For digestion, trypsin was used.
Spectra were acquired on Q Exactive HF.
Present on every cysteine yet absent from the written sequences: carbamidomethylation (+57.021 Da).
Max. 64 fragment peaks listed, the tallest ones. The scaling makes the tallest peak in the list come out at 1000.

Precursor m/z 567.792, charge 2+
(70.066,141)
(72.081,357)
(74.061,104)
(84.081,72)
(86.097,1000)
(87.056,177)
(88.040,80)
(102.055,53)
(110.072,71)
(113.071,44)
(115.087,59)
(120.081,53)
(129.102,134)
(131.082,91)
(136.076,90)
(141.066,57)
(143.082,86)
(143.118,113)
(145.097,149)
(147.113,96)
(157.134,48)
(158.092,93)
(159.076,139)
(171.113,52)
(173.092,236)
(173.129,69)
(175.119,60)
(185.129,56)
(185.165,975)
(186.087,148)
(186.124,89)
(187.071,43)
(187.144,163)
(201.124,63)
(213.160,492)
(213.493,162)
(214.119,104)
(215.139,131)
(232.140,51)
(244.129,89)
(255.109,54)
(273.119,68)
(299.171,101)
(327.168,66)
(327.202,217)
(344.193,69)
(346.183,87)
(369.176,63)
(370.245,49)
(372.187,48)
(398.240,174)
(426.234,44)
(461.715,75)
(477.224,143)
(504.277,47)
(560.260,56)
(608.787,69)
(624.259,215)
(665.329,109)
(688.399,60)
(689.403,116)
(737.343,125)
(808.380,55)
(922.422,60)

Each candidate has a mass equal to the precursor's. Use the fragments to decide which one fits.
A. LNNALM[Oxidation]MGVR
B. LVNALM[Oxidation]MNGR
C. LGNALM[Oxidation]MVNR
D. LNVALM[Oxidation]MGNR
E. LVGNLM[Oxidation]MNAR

B, peptide LVNALM[Oxidation]MNGR.

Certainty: very high
What each peak is:
- imm. V, 72.081
- imm. L/I, 86.097
- imm. N, 87.056
- int. AL-CO, 157.134
- y1-NH3, 158.092
- y1, 175.119
- int. AL, 185.129
- a2, 185.165
- int. NA, 186.087
- int. VN-CO, 186.124
- b2, 213.160
- int. VN, 214.119
- y2, 232.140
- int. NAL, 299.171
- b3, 327.202
- y3, 346.183
- y6^2+, 369.176
- a4, 370.245
- b4, 398.240
- y8^2+, 461.715
- y4, 477.224
- y5-CH4SO, 560.260
- y5, 624.259
- y6, 737.343
- y7, 808.380
- y8, 922.422